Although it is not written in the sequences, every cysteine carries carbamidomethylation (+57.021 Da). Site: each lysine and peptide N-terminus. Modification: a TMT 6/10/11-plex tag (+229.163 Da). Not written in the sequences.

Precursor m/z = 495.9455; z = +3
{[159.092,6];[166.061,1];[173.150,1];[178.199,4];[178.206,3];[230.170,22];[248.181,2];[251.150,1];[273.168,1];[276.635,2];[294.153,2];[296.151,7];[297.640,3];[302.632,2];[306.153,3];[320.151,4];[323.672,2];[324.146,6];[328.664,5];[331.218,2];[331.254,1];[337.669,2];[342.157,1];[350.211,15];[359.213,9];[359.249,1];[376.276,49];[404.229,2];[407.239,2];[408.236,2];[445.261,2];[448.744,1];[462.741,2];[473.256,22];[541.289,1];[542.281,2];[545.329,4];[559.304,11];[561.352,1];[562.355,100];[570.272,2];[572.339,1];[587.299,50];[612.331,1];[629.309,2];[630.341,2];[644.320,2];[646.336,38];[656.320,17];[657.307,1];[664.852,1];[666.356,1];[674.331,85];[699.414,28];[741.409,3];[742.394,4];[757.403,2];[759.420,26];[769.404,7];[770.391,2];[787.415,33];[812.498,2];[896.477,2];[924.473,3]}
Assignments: y1 (376.276) | y2 (562.355) | y3 (699.414) | y3^2 (350.211) | y4 (812.498) | b1 (359.213) | b2 (473.256) | b3 (587.299) | b4 (674.331) | b5 (787.415) | b6 (924.473) | b6^2 (462.741) | y1-NH3 (359.249) | y2-NH3 (545.329) | y2-NH3^2 (273.168) | b3-NH3 (570.272) | b4-H2O (656.320) | b4-NH3 (657.307) | b5-H2O (769.404) | b5-NH3 (770.391) | a1 (331.218) | a2 (445.261) | a3 (559.304) | a4 (646.336) | a5 (759.420) | a6 (896.477) | int. IH (251.150) | int. HW-CO (296.151) | int. HW (324.146) | imm W (159.092) | whole tag (230.170)
Top candidate: ENNSIHWK 99%
Mods: only the fixed ones; Formula: C61[13C]8H106N16[15N]2O18; Calculated monoisotopic mass: 1484.8142 Da; Precursor error: +0.3 ppm; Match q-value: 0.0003; Measured neutral mass: 1484.815 Da; Order taken from the database: none

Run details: Species of origin: Mus musculus. Sample conditions: run type: fraction series; material: liver; genotype: Hlcs floxed; time: 24 h fasted; tmt mix: eGFP-injected control and iCre-injected Hlcs liver knockout; fraction: 3. Protease for the digest: trypsin. The peptide ions were fragmented by HCD; the mass spectrometer was Orbitrap Fusion Lumos.